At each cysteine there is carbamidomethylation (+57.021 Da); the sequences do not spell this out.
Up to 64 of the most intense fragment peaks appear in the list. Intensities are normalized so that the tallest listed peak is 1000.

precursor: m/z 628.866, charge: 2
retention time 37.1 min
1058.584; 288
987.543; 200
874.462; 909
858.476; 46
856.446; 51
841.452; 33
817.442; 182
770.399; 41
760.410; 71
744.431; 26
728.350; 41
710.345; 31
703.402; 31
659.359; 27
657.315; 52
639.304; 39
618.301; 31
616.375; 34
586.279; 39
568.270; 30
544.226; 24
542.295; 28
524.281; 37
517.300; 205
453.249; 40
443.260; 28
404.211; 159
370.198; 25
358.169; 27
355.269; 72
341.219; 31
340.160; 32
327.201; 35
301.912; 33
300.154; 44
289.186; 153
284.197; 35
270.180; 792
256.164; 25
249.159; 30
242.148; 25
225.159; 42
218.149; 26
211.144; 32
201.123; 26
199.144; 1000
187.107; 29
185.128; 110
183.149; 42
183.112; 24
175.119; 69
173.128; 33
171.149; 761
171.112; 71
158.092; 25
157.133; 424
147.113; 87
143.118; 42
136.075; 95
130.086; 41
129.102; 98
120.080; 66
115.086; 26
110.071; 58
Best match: VVAIGGGSVLDAAK (prob. 0.99)
Monoisotopic mass: 1255.7136 Da | Share of listed intensity explained: 81% | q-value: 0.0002 | Precursor neutral mass: 1255.717 Da | Order not shown by the fragments: none
Peak identities: b2 = 199.14 | y10 = 874.46 | b3 = 270.18 | a2 = 171.15 | internal-AI-CO = 157.13 | y12 = 1058.58 | y5 = 517.30 | y11 = 987.54 | y9 = 817.44 | y4 = 404.21 | y3 = 289.19 | internal-AI = 185.13 | y1-H2O = 129.10 | y1 = 147.11 | internal-VA = 171.11 | y8 = 760.41 | y10-H2O = 856.45 | internal-LDA = 300.15 | internal-VA-CO = 143.12 | y1-NH3 = 130.09 | internal-VAI = 284.20 | y6 = 616.38 | y7 = 703.40 | internal-VAIG = 341.22 | internal-SV = 187.11 | y2-NH3 = 201.12 | y2 = 218.15 | internal-AIG = 242.15

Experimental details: Protein digestion was performed with trypsin. The measurements used Q Exactive as the mass spectrometer and HCD for fragmentation.